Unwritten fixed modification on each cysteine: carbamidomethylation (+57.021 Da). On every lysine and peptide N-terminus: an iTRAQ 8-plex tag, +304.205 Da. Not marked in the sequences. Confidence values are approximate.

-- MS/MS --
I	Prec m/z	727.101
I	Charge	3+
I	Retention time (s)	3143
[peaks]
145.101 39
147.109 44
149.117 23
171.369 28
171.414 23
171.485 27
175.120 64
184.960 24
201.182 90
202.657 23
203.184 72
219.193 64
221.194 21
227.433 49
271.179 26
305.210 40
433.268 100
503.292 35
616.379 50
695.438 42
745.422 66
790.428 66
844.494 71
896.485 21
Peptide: QLEDLKVELSQLR
Confidence: 99%
Other possibilities: none
Mods: only the fixed ones | Chemical formula: C82[13C]14H167N25[15N]2O29 | Explained intensity: 47% | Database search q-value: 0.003 | Order not shown by the fragments: L2-D4, L5-K6, S10-L12
Fragment ions: 175.120 [y1] | 503.292 [y4] | 616.379 [y5] | 745.422 [y6] | 844.494 [y7] | 695.438 [y9++] | 433.268 [b1] | 790.428 [b4] | 271.179 [y2-NH3]

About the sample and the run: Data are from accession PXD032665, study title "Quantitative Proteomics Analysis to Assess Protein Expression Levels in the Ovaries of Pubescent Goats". Derived from Capra hircus. Experimental condition: strain: Anhui white goat; material: ovary; itraq mix: prepubertal and pubertal ovaries. Digestion protease: trypsin. Data were collected on Q Exactive HF.